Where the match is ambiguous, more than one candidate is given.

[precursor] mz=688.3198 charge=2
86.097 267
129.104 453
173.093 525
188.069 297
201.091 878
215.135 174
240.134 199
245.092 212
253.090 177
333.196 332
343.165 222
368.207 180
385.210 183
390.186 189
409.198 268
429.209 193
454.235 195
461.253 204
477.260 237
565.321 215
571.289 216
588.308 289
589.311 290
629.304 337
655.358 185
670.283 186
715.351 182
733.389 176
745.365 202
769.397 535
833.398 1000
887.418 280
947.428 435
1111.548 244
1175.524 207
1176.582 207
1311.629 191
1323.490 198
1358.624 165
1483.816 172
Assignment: AELDNPM(ox)QQKW
Assignment confidence: 99%
Formula: C59H90N16O20S; Calculated monoisotopic mass: 1374.6238 Da; Precursor error: +0.9 ppm; Matched intensity: 41%; Protein match: Phospholipid transfer protein C2CD2L (C2CD2L, O14523); Location: 312-322; Residues the ladder does not order: A1-E2, L3-D4, P6-M7, K10-W11
Matched peaks: 86.097 is Imm-L/I | 173.093 is a(2) | 201.091 is b(2) | 333.196 is y(2) | 343.165 is int. LDN | 461.253 is y(3) | 589.311 is y(4) | 769.397 is y(6)-CH4SO | 833.398 is y(6) | 947.428 is y(7)

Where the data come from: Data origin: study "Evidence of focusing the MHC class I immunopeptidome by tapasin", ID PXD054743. Species of origin: Homo sapiens. The sample: strain: LCL 721.220; material: B-lymphoblast cell line; genotype: HLA-B*44:02 with tapasin; extract: MHC class I immunoaffinity purified peptides, acid eluted; fraction: 8. The peptides under study were measured in the absence of a protease digestion step. For these measurements the instrument was TripleTOF 5600.